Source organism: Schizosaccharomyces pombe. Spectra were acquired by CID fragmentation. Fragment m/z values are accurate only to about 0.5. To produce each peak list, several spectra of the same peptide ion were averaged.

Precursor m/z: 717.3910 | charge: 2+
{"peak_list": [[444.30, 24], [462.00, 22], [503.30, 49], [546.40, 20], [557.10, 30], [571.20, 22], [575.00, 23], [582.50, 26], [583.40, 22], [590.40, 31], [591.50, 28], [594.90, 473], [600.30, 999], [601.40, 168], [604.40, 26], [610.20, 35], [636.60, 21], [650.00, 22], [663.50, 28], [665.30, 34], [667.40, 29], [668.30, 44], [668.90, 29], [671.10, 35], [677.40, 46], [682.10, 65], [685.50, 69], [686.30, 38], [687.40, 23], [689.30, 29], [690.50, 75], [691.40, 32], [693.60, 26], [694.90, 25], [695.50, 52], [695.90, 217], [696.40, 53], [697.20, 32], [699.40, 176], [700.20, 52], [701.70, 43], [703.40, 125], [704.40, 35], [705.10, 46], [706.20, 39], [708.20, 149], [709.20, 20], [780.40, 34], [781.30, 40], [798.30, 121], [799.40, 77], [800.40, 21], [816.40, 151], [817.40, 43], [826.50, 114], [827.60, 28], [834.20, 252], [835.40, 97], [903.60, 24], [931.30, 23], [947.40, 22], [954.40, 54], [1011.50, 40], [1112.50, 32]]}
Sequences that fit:
#1 SFSTGQILPSQLR (99%)
Molecular formula: C63H104N18O20
Intensity explained: 39%
Source protein: Decaprenyl-diphosphate synthase subunit 1 (dps1, O43091)
Location: 109-121
Organism: Schizosaccharomyces pombe
Residues whose order the peaks leave open: S1-T4, G5-Q6, S10-R13
Peak identities: y_4+ 503.30, y_5+ 600.30, y_5+ iso1 601.40, y_6-NH3+ 696.40, b_7-H2O+ 703.40, b_7-H2O+ iso1 704.40, precursor-H2O++ 708.20, b_8-H2O+ 816.40, y_7+ 826.50, y_7+ iso1 827.60, y_9+ 1011.50